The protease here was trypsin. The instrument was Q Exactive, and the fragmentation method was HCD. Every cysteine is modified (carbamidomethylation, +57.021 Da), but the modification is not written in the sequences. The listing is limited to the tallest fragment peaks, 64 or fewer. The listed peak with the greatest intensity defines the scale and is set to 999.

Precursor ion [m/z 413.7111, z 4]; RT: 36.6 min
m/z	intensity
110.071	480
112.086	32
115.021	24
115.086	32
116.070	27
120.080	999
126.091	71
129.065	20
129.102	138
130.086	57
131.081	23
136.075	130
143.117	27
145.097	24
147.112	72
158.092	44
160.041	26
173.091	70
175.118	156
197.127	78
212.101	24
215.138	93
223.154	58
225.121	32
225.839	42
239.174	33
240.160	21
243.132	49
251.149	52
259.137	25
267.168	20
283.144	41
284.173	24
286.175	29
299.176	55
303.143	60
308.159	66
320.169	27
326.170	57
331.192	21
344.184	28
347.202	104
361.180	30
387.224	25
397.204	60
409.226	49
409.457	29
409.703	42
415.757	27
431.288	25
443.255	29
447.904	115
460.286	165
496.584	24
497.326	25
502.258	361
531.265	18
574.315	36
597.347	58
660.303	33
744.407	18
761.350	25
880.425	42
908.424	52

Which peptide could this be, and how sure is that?
FYRPNETFHLATR
Chance of being right: 0.99

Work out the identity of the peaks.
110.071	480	immonium H
112.086	32	immonium R-NH3
115.021	24	n/a
115.086	32	n/a
116.070	27	n/a
120.080	999	immonium F
126.091	71	n/a
129.065	20	n/a
129.102	138	n/a
130.086	57	n/a
131.081	23	n/a
136.075	130	immonium Y
143.117	27	n/a
145.097	24	internal AT-CO
147.112	72	n/a
158.092	44	y1-NH3
160.041	26	n/a
173.091	70	internal AT
175.118	156	y1
197.127	78	n/a
212.101	24	internal PN
215.138	93	n/a
223.154	58	internal HL-CO
225.121	32	n/a
225.839	42	n/a
239.174	33	n/a
240.160	21	n/a
243.132	49	n/a
251.149	52	internal HL
259.137	25	y2-NH3
267.168	20	n/a
283.144	41	a2
284.173	24	n/a
286.175	29	internal LAT
299.176	55	y5(2+)
303.143	60	n/a
308.159	66	n/a
320.169	27	internal YR
326.170	57	n/a
331.192	21	n/a
344.184	28	n/a
347.202	104	y3
361.180	30	n/a
387.224	25	n/a
397.204	60	n/a
409.226	49	n/a
409.457	29	parent-NH3(4+)
409.703	42	n/a
415.757	27	n/a
431.288	25	n/a
443.255	29	y4-NH3
447.904	115	y11(3+)
460.286	165	y4
496.584	24	n/a
497.326	25	n/a
502.258	361	y12(3+)
531.265	18	internal YRPN
574.315	36	n/a
597.347	58	y5
660.303	33	n/a
744.407	18	y6
761.350	25	n/a
880.425	42	a7
908.424	52	b7

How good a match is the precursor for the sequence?
theoretical_mz=413.7139; error=-6.9 ppm.

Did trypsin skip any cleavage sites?
No, none.

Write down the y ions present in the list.
y1, y3, y4, y5, y6, y11 and y12.